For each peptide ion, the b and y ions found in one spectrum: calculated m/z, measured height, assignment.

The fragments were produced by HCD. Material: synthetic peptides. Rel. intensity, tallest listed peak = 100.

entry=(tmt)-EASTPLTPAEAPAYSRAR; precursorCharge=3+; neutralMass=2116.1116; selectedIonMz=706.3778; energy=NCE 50
175.119 [20] <y1>
246.156 [10] <y2>
359.213 [55] <b1>
362.198 [1] <y6^2+>
402.257 [19] <y3>
410.725 [7] <y7^2+>
430.250 [53] <b2>
446.243 [3] <y8^2+>
489.289 [23] <y4>
517.282 [81] <b3>
618.330 [100] <b4>
652.353 [2] <y5>
715.382 [3] <b5>
723.390 [2] <y6>
820.442 [5] <y7>
828.466 [9] <b6>
891.480 [2] <y8>
929.514 [2] <b7>
1188.612 [1] <y11>

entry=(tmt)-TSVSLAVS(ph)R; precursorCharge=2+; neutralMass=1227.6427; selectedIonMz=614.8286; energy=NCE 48
175.119 [36] <y1>
331.218 [30] <b1>
418.250 [49] <b2>
517.318 [50] <b3>
604.350 [100] <b4>
717.434 [26] <b5>
788.472 [10] <b6>

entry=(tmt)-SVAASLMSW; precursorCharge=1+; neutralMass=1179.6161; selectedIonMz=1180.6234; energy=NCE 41
205.097 [3] <y1>
292.129 [3] <y2>
317.202 [84] <b1>
416.271 [76] <b2>
487.308 [100] <b3>
558.345 [81] <b4>
645.377 [69] <b5>
758.461 [7] <b6>

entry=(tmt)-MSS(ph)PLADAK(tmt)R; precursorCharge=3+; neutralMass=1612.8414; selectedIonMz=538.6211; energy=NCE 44
175.119 [67] <y1>
266.692 [3] <y2^2+>
302.211 [100] <y3^2+>
359.724 [9] <y4^2+>
361.211 [40] <b1>
395.243 [9] <y5^2+>
448.243 [16] <b2>
451.785 [2] <y6^2+>
500.311 [42] <y7^2+>
532.377 [2] <y2>
603.414 [11] <y3>
718.441 [5] <y4>
789.478 [5] <y5>
902.562 [1] <y6>
999.615 [4] <y7>

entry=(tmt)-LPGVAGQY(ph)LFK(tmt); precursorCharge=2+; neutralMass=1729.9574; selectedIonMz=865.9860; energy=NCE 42
343.254 [100] <b1>
376.276 [55] <y1>
440.307 [4] <b2>
497.328 [19] <b3>
523.344 [37] <y2>
596.397 [14] <b4>
636.428 [20] <y3>
667.434 [7] <b5>
694.862 [1] <y10^2+>
724.456 [3] <b6>
852.514 [6] <b7>
879.458 [8] <y4>
1064.538 [9] <y6>
1095.544 [1] <b8>
1135.575 [7] <y7>
1208.628 [1] <b9>
1234.643 [2] <y8>
1291.665 [3] <y9>
1388.718 [6] <y10>